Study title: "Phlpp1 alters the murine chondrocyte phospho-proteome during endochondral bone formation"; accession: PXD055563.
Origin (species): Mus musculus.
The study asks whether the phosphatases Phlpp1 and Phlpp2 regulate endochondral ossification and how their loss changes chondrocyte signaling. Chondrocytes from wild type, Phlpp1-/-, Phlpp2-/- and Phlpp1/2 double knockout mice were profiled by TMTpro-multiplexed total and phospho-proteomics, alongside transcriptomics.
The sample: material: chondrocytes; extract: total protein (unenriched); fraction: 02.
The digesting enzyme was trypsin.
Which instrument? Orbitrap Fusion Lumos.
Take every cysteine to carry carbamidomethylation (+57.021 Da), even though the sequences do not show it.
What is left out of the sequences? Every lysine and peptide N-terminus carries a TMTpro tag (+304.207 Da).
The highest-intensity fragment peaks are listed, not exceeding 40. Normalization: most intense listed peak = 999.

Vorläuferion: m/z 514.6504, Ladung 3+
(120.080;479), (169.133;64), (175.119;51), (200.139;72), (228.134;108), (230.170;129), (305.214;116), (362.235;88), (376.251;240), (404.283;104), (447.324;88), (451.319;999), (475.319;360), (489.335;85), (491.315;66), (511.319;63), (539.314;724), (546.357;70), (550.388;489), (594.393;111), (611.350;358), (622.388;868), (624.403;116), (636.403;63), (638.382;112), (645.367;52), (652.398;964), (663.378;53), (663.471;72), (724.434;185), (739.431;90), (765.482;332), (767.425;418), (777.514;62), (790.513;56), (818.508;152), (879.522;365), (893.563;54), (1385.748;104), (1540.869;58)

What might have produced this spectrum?
GIFPVLCK (99%)

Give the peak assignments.
120.080 = imm F, 305.214 = cleaved tag, 362.235 = b_1, 447.324 = a_2, 451.319 = y_1, 475.319 = b_2, 594.393 = a_3, 611.350 = y_2, 622.388 = b_3, 724.434 = y_3, 790.513 = a_5, 818.508 = b_5